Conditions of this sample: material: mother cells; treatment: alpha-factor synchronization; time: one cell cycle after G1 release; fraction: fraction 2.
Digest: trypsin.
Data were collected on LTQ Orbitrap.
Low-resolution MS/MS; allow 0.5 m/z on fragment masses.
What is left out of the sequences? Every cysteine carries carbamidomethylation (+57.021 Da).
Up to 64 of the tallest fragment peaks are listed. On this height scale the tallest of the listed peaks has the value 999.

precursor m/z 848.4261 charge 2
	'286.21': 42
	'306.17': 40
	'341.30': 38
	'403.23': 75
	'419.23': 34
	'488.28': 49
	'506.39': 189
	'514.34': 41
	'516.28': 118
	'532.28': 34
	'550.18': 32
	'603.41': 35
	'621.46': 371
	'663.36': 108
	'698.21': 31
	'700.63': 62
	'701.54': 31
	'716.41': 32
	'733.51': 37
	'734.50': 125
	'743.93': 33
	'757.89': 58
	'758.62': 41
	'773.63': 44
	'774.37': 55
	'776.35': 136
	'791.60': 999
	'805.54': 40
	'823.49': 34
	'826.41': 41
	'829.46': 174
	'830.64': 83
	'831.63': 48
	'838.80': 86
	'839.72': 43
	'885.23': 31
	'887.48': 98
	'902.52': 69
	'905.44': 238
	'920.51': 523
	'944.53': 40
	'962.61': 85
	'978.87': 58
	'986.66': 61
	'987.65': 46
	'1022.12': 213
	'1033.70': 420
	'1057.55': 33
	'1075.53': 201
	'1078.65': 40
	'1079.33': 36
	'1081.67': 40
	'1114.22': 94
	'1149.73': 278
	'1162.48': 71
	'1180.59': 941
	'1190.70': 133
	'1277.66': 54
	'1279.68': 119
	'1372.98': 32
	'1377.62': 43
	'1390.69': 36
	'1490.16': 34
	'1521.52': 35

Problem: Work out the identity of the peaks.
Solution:
286.21: b3
306.17: y2
419.23: y3
506.39: y4
516.28: b5
603.41: y5-H2O
621.46: y5
663.36: b6
716.41: y6-H2O
734.50: y6
758.62: b7-H2O
774.37: y7-NH3
776.35: b7
791.60: y7
887.48: b8-H2O
902.52: y8-H2O
905.44: b8
920.51: y8
944.53: b9-H2O
962.61: b9
1033.70: y9
1057.55: b10-H2O
1075.53: b10
1180.59: y10
1190.70: b11
1277.66: b12
1279.68: y11
1390.69: b13

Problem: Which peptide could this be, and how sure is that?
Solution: IGDMVFLEGIDSIMR (secure, 99%)